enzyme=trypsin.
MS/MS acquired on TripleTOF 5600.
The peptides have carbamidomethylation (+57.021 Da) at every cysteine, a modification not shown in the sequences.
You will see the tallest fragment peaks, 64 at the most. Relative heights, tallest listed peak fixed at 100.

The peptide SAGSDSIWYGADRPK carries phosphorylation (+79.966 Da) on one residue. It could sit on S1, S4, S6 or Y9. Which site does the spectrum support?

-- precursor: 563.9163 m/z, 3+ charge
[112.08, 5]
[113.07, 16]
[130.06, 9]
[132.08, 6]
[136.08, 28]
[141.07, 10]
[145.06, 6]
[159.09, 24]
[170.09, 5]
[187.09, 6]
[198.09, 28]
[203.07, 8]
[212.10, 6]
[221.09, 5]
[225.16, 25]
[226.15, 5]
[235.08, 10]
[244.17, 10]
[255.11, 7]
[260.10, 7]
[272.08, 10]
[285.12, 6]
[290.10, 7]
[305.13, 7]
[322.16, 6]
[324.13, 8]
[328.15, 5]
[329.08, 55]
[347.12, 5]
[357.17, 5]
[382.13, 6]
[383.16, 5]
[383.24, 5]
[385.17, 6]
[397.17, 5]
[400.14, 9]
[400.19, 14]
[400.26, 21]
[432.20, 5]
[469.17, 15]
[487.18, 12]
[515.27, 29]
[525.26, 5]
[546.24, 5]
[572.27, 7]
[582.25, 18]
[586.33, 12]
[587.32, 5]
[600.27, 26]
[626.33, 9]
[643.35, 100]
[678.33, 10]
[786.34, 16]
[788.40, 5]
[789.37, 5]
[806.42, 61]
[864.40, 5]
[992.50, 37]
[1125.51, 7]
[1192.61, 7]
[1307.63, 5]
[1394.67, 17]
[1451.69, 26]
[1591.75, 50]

The residue carrying it is S1: S(+79.97)AGSDSIWYGADRPK. S1 fits y12 at 1394.67 and y13 at 1451.69; the alternative, S4, fails to. ion(s): y10 at 1192.61, y12 at 1394.67 and y13 at 1451.69 | fits: S1 | does not fit: S6. Modification at S1 explains y7 at 806.42, y8 at 992.50 and y13 at 1451.69; modification at Y9 does not.

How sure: near certain, 98%
Assignments: 136.08 -> imm. Y, 141.07 -> b2-H3PO4, 145.06 -> int(GS), 159.09 -> imm. W, 198.09 -> b3-H3PO4, 203.07 -> int(SD), 221.09 -> int(YG), 226.15 -> y2-H2O, 244.17 -> y2, 272.08 -> int(SDS-H2O), 285.12 -> b4-H3PO4, 290.10 -> int(SDS), 347.12 -> int(GSDS), 383.24 -> y3-NH3, 400.14 -> b5-H3PO4, 400.19 -> int(GADR), 400.26 -> y3, 487.18 -> b6-H3PO4, 586.33 -> y5, 600.27 -> b7-H3PO4, 626.33 -> y6-NH3, 643.35 -> y6, 786.34 -> b8-H3PO4, 788.40 -> y7-H2O, 806.42 -> y7, 992.50 -> y8, 1192.61 -> y10, 1307.63 -> y11, 1394.67 -> y12, 1451.69 -> y13